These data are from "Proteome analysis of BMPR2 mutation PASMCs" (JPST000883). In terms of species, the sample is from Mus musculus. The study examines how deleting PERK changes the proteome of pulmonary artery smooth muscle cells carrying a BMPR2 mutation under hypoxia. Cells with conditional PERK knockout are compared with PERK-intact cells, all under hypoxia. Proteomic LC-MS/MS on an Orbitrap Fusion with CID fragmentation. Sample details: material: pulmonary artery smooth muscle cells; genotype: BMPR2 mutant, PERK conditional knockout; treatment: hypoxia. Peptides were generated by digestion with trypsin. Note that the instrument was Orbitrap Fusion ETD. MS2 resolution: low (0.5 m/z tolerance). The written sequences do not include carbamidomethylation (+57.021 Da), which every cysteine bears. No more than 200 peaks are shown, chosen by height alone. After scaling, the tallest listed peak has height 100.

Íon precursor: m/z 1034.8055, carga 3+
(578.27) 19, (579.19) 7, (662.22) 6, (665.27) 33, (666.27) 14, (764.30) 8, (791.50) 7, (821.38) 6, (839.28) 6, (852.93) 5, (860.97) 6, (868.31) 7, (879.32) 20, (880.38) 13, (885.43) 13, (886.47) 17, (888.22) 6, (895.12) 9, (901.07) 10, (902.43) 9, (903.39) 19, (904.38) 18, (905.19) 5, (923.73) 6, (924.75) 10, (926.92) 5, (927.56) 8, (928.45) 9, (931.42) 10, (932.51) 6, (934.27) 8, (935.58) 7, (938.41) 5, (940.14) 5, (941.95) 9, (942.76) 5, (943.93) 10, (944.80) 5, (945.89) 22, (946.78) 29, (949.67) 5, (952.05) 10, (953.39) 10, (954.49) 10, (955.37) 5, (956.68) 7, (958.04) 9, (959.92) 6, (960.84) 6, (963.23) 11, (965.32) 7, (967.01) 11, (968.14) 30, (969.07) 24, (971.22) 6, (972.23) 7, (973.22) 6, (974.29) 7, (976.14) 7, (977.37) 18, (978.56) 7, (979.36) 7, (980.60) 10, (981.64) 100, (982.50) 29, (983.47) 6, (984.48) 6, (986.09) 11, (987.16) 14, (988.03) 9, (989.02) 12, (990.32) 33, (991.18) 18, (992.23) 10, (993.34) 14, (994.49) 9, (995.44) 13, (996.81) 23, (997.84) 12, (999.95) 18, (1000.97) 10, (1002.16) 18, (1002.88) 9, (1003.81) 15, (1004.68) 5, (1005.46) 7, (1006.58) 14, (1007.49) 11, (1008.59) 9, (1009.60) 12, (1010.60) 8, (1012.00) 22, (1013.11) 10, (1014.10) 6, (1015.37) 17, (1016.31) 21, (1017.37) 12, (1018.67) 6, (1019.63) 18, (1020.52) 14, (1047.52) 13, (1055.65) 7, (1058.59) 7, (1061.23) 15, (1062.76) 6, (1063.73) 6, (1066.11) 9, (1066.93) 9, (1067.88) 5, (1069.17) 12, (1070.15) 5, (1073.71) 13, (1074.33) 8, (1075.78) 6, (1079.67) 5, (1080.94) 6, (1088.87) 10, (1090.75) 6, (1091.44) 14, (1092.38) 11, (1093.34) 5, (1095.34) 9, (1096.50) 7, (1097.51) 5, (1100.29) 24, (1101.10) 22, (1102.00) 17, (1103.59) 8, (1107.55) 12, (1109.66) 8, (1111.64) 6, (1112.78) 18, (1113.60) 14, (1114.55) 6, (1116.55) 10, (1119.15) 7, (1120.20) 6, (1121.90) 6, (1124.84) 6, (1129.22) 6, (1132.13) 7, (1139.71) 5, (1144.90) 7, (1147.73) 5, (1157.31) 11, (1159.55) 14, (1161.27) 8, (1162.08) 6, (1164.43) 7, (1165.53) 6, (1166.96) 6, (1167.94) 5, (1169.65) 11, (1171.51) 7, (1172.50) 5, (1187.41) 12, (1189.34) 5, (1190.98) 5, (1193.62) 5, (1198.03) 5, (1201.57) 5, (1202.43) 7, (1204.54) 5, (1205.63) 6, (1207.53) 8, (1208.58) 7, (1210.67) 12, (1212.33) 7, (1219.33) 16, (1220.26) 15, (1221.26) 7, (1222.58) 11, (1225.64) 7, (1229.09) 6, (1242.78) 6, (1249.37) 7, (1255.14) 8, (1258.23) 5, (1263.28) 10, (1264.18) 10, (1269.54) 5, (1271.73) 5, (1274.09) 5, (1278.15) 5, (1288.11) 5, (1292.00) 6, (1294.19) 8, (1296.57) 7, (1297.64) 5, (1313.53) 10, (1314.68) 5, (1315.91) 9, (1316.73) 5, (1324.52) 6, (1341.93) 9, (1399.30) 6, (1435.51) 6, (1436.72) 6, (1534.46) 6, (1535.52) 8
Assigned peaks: 578.27 -> y5; 665.27 -> y6; 764.30 -> y7; 879.32 -> y8; 1107.55 -> y10; 1222.58 -> y11; 952.05 -> y16++; 995.44 -> y17++; 1157.31 -> y20++; 903.39 -> b9; 1313.53 -> b13; 1263.28 -> b23++; 885.43 -> b9-H2O; 579.19 -> y5 isotope; 666.27 -> y6 isotope; 880.38 -> y8 isotope; 1314.68 -> b13 isotope
Interpretation: LMSANASDLPLSIECFMN(+0.98)DIDVSGTMNR, probability 0.80